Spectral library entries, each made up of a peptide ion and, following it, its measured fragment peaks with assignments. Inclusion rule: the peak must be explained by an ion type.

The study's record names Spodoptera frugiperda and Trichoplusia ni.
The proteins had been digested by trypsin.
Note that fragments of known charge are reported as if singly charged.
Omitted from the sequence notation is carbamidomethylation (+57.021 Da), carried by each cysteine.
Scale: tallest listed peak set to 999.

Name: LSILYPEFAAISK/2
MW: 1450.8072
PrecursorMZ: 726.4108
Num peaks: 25
120.081 388 F immonium
129.102 236 y1-H2O
130.087 125 y1-NH3
136.076 472 Y immonium
147.113 271 y1
173.129 225 a2
185.128 180 int AI
199.181 228 int IL-CO
201.123 541 b2
227.102 287 int PE
227.176 212 int IL
234.145 164 y2
249.159 208 int LY-CO
277.155 204 int LY
296.197 999 b3-H2O
314.207 472 b3
374.170 256 int PEF
418.267 157 y4
445.207 191 int PEFA
516.246 600 int PEFAA
629.327 245 int PEFAAI
636.372 141 y6
862.466 880 y8
1025.530 306 y9
1138.610 101 y10
Confidence: 99%

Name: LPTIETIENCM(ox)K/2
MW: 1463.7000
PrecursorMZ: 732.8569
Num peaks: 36
129.102 291 y1-H2O
147.113 191 y1
171.113 536 int PT-CO
181.097 627 int PT-H2O
183.149 804 a2
187.144 665 int TI-CO
197.129 152 int TI-H2O
199.108 912 int PT
211.144 708 b2
215.139 325 int TI
243.134 263 int IE
294.148 235 y2
294.182 939 b3-H2O
312.192 999 b3
326.171 176 int TIE-H2O
344.182 175 int TIE
390.181 262 y3-CH4SO
441.235 365 int PTIE
454.178 255 y3
504.224 372 y4-CH4SO
568.221 417 y4
633.267 444 y5-CH4SO
697.262 462 y5
746.354 309 y6-CH4SO
810.346 281 y6
847.397 669 y7-CH4SO
911.395 582 y7
976.440 804 y8-CH4SO
1022.427 195 y8-H2O
1040.438 594 y8
1089.524 480 y9-CH4SO
1153.523 333 y9
1190.572 492 y10-CH4SO
1254.570 298 y10
1287.624 313 y11-CH4SO
1351.623 181 y11
Confidence: 99%

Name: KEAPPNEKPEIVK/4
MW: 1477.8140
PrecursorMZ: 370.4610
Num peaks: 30
129.102 902 y1-H2O
130.086 348 y1-NH3
147.113 451 y1
169.097 56 int AP
199.107 67 int PE-CO
212.103 127 int PN
216.098 68 int NE-CO
227.103 382 int PE
240.134 348 b2-H2O
244.093 56 int NE
246.181 201 y2
258.145 130 b2
311.171 262 b3-H2O
312.152 157 b3-NH3
329.182 999 b3
340.187 437 int PEI
341.145 61 int PNE
355.198 162 int EKP
359.266 106 y3
408.224 113 b4-H2O
409.208 62 b4-NH3
426.235 397 b4
439.255 129 int PEIV
567.350 57 y5-H2O
585.360 677 y5
713.456 128 y6
824.487 106 y7-H2O
842.497 76 y7
956.541 153 y8
1053.594 96 y9
Confidence: 99%